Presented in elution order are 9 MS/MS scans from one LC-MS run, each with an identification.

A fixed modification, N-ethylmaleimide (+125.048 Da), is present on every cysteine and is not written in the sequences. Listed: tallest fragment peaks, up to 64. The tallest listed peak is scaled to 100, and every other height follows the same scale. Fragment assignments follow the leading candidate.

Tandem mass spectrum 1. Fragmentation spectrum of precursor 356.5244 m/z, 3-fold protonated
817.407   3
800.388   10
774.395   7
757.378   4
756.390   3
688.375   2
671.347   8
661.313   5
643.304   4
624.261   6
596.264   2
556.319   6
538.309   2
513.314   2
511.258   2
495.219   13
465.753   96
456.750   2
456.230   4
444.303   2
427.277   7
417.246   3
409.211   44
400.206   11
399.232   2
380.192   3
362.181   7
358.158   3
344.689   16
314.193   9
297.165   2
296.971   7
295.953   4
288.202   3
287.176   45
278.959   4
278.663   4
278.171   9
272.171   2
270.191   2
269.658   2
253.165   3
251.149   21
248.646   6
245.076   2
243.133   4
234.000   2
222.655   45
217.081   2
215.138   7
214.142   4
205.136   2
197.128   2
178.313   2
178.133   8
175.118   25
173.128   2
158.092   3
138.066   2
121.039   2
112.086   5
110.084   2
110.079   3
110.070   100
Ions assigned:
- 110.070: Imm-H
- 465.753: y7^2
- 287.176: y4^2
- 222.655: y3^2
- 409.211: y6^2
- 175.118: y1
- 251.149: b2
- 344.689: y5^2
- 495.219: b4
- 400.206: y6-H2O^2
- 800.388: y6-NH3
- 314.193: y2-NH3
- 278.171: y4-H2O^2
- 671.347: y5-NH3
- 362.181: b3-H2O
- 215.138: int(IE-CO)
- 427.277: y3-NH3
- 624.261: b5
- 556.319: y4-NH3
- 112.086: Imm-R-NH3
- 214.142: y3-NH3^2
- 243.133: int(IE)
- 278.663: y4-NH3^2
- 380.192: b3
- 817.407: y6
- 358.158: int(IED)
- 158.092: y1-NH3
- 245.076: int(ED)
- 444.303: y3
- 688.375: y5
- 270.191: int(LR)
- 456.750: y7-H2O^2
- 399.232: int(ELR)
- 596.264: a5
- 217.081: int(ED-CO)
Peptide call: HIEDELRR, firm, 99%

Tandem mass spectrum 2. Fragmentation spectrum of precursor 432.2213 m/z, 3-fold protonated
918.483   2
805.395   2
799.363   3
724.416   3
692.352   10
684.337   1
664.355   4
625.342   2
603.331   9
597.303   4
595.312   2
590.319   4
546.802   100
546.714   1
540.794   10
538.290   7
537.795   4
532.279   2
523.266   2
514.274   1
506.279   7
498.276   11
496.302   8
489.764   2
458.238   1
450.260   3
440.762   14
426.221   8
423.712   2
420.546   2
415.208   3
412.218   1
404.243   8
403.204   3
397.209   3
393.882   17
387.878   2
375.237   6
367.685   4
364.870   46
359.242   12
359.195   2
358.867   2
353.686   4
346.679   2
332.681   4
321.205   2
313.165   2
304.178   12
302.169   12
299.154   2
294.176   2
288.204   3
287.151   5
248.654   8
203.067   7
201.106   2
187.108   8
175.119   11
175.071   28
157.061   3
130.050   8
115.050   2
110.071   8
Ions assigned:
- 546.802: y9^2
- 364.870: y9^3
- 175.071: a2
- 393.882: y10^3
- 440.762: y7^2
- 359.242: y3
- 175.119: y1
- 498.276: y8^2
- 110.071: Imm-H
- 248.654: y4^2
- 426.221: parent-H2O^3
- 496.302: y4
- 203.067: b2
- 538.290: y9-NH3^2
- 590.319: y10^2
- 597.303: int(PDRVE)
- 537.795: y9-H2O^2
- 799.363: b7
- 288.204: y2
- 724.416: y6
- 625.342: y5
- 489.764: y8-NH3^2
Peptide call: DSPDRVEHAIR, firm, 99%

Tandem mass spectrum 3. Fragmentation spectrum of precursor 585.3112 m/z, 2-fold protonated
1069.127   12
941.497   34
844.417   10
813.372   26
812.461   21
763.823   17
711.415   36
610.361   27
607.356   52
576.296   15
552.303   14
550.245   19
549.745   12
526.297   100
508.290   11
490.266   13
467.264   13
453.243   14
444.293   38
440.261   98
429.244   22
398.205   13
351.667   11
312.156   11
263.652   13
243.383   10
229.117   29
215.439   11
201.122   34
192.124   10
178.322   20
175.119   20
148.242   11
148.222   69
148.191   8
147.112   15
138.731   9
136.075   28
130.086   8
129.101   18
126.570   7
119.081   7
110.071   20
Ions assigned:
- 440.261: y4
- 711.415: y7
- 201.122: a2
- 941.497: y9
- 229.117: b2
- 610.361: y6
- 812.461: y8
- 175.119: y1
Peptide call: VEETTGIPPAR, firm, 99%

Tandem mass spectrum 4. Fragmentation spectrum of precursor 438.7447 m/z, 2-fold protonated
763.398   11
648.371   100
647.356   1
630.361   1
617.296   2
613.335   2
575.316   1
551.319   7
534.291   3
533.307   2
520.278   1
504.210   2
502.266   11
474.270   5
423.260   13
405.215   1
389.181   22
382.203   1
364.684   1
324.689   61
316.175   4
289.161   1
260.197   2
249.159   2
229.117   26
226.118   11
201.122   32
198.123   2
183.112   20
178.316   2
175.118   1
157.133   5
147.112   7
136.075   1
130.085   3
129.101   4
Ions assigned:
- 648.371: y5
- 324.689: y5^2
- 201.122: a2
- 229.117: b2
- 389.181: int(PQY)
- 423.260: y3
- 226.118: int(PQ)
- 763.398: y6
- 502.266: int(PQYI)
- 551.319: y4
- 147.112: y1
- 316.175: y5-NH3^2
- 129.101: y1-H2O
- 130.085: y1-NH3
- 534.291: y4-NH3
- 260.197: y2
- 504.210: int(DPQY)
- 533.307: y4-H2O
- 617.296: b5
- 198.123: int(PQ-CO)
- 382.203: y6^2
- 136.075: Imm-Y
- 405.215: int(QYI)
Peptide call: LDPQYIK, firm, 99%

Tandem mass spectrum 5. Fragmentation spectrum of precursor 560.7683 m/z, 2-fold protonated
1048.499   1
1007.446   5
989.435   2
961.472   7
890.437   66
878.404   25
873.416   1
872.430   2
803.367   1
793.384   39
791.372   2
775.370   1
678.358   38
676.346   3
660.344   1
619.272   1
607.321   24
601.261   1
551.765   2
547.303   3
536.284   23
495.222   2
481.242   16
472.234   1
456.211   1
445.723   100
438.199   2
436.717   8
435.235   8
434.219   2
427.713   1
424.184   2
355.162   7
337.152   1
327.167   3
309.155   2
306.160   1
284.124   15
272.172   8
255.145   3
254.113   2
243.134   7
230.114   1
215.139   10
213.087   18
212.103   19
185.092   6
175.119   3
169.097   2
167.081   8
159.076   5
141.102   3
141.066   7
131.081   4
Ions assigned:
- 878.404: y7
- 215.139: a2
- 243.134: b2
- 1007.446: y8
- 175.119: y1
- 547.303: y4
- 676.346: y5
- 791.372: y6
- 495.222: y8-H2O^2
- 989.435: y8-H2O
- 434.219: y3
- 551.765: parent-H2O^2
- 306.160: y2
Peptide call: LESDELQMR, good, 90%

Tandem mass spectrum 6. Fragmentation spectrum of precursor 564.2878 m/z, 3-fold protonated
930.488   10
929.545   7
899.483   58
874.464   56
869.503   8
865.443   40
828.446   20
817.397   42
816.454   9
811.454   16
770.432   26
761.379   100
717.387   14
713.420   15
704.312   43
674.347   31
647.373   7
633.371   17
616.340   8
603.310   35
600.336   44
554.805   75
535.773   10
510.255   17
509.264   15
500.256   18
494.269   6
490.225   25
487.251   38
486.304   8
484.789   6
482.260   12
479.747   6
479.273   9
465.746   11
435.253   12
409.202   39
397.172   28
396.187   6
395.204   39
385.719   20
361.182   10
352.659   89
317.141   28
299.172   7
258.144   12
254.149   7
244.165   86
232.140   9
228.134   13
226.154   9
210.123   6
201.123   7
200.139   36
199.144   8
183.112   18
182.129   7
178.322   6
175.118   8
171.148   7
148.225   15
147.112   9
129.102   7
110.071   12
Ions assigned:
- 761.379: y7
- 352.659: b6^2
- 874.464: y8
- 704.312: b6
- 817.397: b7
- 409.202: b7^2
- 603.310: y5
- 674.347: y6
- 317.141: b5^2
- 490.225: y4
- 500.256: b9-H2O^2
- 183.112: int(IS-H2O)
- 509.264: b9^2
- 110.071: Imm-H
- 465.746: b8^2
- 535.773: b10-H2O^2
- 361.182: y3
- 930.488: b8
- 232.140: y2
- 175.118: y1
- 201.123: int(IS)
Peptide call: HTHEQAIISAIEEGR, firm, 99%
Looks chimeric with: QVADIIGADPK, charge 2, m/z 563.81; its peaks: y1 147.112, b2 228.134, y2 244.165, b3 299.172, y5 487.251, y6 600.336, y7 713.420, y8 828.446, y9 899.483

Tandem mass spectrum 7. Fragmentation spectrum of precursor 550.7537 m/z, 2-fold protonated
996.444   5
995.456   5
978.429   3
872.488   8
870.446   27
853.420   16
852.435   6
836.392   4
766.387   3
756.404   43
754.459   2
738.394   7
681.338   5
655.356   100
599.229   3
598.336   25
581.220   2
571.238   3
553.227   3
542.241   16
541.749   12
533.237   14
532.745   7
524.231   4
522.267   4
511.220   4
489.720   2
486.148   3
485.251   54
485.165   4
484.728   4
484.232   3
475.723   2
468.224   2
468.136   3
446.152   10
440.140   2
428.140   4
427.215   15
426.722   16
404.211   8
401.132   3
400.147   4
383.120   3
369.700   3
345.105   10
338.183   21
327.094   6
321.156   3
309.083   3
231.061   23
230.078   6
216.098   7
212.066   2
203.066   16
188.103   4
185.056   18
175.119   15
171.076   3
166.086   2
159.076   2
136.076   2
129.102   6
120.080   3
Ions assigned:
- 655.356: y5
- 485.251: y3
- 756.404: y6
- 870.446: y7
- 598.336: y4
- 231.061: b2
- 338.183: y2
- 426.722: y7-H2O^2
- 542.241: parent-NH3^2
- 203.066: a2
- 853.420: y7-NH3
- 175.119: y1
- 427.215: y7-NH3^2
- 541.749: parent-H2O^2
- 446.152: b4
- 345.105: b3
- 738.394: y6-H2O
- 216.098: int(NT)
- 230.078: int(DN)
- 852.435: y7-H2O
- 327.094: b3-H2O
- 484.728: y8-NH3^2
- 428.140: b4-H2O
- 188.103: int(NT-CO)
- 485.165: b5-H2O
- 599.229: b6-NH3
- 369.700: y6-H2O^2
- 486.148: b5-NH3
- 484.232: y8-H2O^2
- 321.156: y2-NH3
- 120.080: Imm-F
- 159.076: int(TG)
- 468.224: y3-NH3
- 136.076: Imm-Y
Peptide call: DDNTGLFYR, firm, 99%

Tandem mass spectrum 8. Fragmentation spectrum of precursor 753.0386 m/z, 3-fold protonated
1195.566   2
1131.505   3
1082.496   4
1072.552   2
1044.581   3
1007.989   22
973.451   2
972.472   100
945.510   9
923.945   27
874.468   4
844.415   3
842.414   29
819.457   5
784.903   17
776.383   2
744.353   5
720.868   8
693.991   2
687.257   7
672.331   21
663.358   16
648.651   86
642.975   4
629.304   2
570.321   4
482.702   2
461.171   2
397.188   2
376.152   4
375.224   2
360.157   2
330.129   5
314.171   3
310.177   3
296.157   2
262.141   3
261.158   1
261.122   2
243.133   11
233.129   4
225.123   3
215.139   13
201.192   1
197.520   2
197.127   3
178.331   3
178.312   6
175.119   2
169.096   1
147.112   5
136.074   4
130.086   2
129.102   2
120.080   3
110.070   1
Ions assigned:
- 972.472: y16^2
- 648.651: y16^3
- 842.414: y14^2
- 923.945: y15^2
- 1007.989: y17^2
- 672.331: y17^3
- 784.903: y13^2
- 663.358: y11^2
- 215.139: a2
- 243.133: b2
- 720.868: y12^2
- 136.074: Imm-Y
- 570.321: y10^2
- 233.129: int(PY-CO)
- 376.152: int(PYD)
- 314.171: b3
- 225.123: b2-H2O
- 175.119: y1
- 296.157: b3-H2O
- 776.383: y13-NH3^2
- 261.122: int(PY)
- 169.096: int(AP)
Peptide call: ELAPYDQDWYYVRAAAVAR, firm, 99%

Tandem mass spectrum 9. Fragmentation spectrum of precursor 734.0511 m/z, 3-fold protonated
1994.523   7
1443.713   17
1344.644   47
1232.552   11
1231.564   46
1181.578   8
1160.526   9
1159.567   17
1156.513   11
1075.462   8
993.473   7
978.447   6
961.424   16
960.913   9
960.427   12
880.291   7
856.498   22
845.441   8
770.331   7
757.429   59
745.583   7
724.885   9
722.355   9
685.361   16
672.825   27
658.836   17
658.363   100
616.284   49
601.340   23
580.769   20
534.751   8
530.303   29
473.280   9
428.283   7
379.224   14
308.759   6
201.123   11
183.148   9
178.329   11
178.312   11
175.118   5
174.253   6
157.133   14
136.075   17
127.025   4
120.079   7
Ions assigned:
- 658.363: y8
- 757.429: y9
- 616.284: b10^2
- 1344.644: b11
- 1231.564: b10
- 530.303: y6
- 672.825: b11^2
- 601.340: y7
- 856.498: y10
- 580.769: b9^2
- 136.075: Imm-Y
- 1443.713: b12
- 473.280: y5
- 722.355: b12^2
- 1160.526: b9
- 175.118: y1
Peptide call: YPLIEHEYDAIVVGAGGAGLR, good, 90%

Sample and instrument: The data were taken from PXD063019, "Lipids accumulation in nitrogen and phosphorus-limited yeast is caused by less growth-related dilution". The study's record names Yarrowia lipolytica and Rhodotorula toruloides. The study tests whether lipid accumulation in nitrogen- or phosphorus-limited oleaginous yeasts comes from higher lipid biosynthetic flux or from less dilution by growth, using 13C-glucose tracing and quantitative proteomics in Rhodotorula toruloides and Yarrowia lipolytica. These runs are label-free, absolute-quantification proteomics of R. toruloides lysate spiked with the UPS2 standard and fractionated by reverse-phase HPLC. The sample: strain: IFO0880; material: cells; method: label-free data-dependent acquisition, Orbitrap Fusion Lumos. Cleaved with trypsin. Ions fragmented via HCD.